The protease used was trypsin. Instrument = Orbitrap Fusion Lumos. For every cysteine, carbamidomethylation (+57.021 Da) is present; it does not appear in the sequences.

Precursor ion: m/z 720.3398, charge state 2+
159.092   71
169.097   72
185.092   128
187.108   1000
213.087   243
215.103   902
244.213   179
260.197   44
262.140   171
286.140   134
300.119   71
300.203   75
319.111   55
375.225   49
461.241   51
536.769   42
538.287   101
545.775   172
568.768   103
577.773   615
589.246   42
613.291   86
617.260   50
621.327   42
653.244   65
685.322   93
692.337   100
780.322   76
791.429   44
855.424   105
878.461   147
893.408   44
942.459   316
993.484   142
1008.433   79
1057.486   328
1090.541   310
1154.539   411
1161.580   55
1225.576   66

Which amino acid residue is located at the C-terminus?
Lysine (K).

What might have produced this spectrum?
DVAPDSGLM[Oxidation]YIDK, 0.99

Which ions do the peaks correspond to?
262.140 y2; 375.225 y3; 538.287 y4; 685.322 y5; 855.424 y7; 942.459 y8; 1057.486 y9; 1154.539 y10; 577.773 y10++; 1225.576 y11; 613.291 y11++; 215.103 b2; 286.140 b3; 621.327 y5-CH4SO; 791.429 y7-CH4SO; 878.461 y8-CH4SO; 993.484 y9-CH4SO; 1090.541 y10-CH4SO; 545.775 y10-CH4SO++; 568.768 y10-H2O++; 1161.580 y11-CH4SO; 187.108 a2; 169.097 internal AP; 185.092 internal PD-CO; 213.087 internal PD; 300.119 internal PDS; 617.260 internal PDSGLM[Oxidation]

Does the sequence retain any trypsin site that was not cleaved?
Missed sites: 0.

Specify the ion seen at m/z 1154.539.
Identity of m/z 1154.539: y10 - the last 10 residues (PDSGLMYIDK), charge 1+.